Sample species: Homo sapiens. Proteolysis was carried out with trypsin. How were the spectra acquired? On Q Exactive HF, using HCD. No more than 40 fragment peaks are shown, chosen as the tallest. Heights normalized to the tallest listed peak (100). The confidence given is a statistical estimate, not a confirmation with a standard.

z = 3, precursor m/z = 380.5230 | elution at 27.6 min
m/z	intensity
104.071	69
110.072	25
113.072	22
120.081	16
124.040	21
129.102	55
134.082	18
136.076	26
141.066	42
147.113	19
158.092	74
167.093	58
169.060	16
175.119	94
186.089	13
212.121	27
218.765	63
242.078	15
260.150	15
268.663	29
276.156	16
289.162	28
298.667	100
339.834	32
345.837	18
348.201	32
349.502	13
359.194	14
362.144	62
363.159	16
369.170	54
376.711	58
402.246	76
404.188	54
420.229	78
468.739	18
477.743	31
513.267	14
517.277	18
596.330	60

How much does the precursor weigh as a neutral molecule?
Mass (neutral) 1138.547 Da, computed as (m/z − 1.00728) × 3.

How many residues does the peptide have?
A total of 10 residues.

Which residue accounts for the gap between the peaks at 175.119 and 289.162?
The distance between the peaks is 114.043, which fits the residue mass of asparagine (N), 114.043.

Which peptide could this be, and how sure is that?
{"NADSGVH(+57.02)LNR": "90%"}

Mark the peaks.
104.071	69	n/a
110.072	25	H immonium
113.072	22	n/a
120.081	16	n/a
124.040	21	n/a
129.102	55	n/a
134.082	18	n/a
136.076	26	n/a
141.066	42	n/a
147.113	19	n/a
158.092	74	a2
167.093	58	n/a
169.060	16	b2-NH3
175.119	94	y1
186.089	13	b2
212.121	27	n/a
218.765	63	n/a
242.078	15	n/a
260.150	15	n/a
268.663	29	n/a
276.156	16	n/a
289.162	28	y2
298.667	100	y4²⁺
339.834	32	n/a
345.837	18	n/a
348.201	32	y5²⁺
349.502	13	n/a
359.194	14	n/a
362.144	62	n/a
363.159	16	n/a
369.170	54	n/a
376.711	58	y6²⁺
402.246	76	y3
404.188	54	n/a
420.229	78	y7²⁺
468.739	18	y8-H2O²⁺
477.743	31	y8²⁺
513.267	14	n/a
517.277	18	n/a
596.330	60	y4

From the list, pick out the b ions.
b2.